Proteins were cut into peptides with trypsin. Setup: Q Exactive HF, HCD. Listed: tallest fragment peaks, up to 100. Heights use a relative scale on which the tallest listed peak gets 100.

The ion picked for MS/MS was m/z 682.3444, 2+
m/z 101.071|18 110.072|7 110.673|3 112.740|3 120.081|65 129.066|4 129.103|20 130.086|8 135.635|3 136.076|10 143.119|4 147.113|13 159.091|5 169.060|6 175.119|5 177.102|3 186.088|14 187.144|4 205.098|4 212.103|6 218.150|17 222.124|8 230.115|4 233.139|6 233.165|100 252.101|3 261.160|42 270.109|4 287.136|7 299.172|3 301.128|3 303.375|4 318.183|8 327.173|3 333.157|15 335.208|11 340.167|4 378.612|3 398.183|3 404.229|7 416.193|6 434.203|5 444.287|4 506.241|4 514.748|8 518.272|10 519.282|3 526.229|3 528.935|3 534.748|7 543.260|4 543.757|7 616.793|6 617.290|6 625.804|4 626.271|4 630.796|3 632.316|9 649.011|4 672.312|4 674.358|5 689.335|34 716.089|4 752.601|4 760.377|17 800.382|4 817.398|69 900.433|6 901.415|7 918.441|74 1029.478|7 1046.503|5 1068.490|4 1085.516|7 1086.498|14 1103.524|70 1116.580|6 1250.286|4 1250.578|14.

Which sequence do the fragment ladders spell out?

The precursor ion (m/z 682.3444, charge 2+) has a neutral mass of 1362.674 Da.

y ladder from the C-terminus, baseline water + proton = 19.018:
y1 147.113: +128.095 = K
y2 218.150: +71.037 = A
y3 404.229: +186.079 = W
y4 518.272: +114.043 = N
y5 632.316: +114.044 = N
y6 689.335: +57.019 = G
y7 760.377: +71.042 = A
y8 817.398: +57.021 = G
y9 918.441: +101.043 = T
y10 1046.503: +128.062 = Q
y11 1103.524: +57.021 = G
y12 1250.578: +147.054 = F
From the final y ion to the full peptide (MH+): 113.10 = L/I

Series: b; read from: N-terminus; start: a proton (1.007):
b2 261.160: +260.153 = a gap, perhaps F + L/I
b3 318.183: +57.023 = G

IFGQTGAGNNWAK, calculated mass 1362.668 Da, is the peptide that was matched. The mass differences alone cannot distinguish L from I.

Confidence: near certain
Interpreted peaks:
- y1, 147.113
- y2, 218.150
- y3, 404.229
- y4, 518.272
- y5, 632.316
- y6, 689.335
- y7, 760.377
- y8, 817.398
- y9, 918.441
- y10, 1046.503
- y11, 1103.524
- y12, 1250.578
- y12(2+), 625.804
- b2, 261.160
- b3, 318.183
- y1-18, 129.103
- y1-17, 130.086
- y6-17, 672.312
- y8-17, 800.382
- y9-18, 900.433
- y9-17, 901.415
- y10-17, 1029.478
- y10-18(2+), 514.748
- y11-18, 1085.516
- y11-17, 1086.498
- y11-18(2+), 543.260
- y11-17(2+), 543.757
- y12-18(2+), 616.793
- y12-17(2+), 617.290
- a2, 233.165
- internal GA, 129.066
- internal FG-28, 177.102
- internal GQ, 186.088
- internal FG, 205.098
- internal QT-18, 212.103
- internal QT, 230.115
- internal GQT, 287.136
- internal NW, 301.128
- internal FGQ, 333.157
- internal FGQT, 434.203
- imm. Q, 101.071
- imm. F, 120.081
- imm. W, 159.091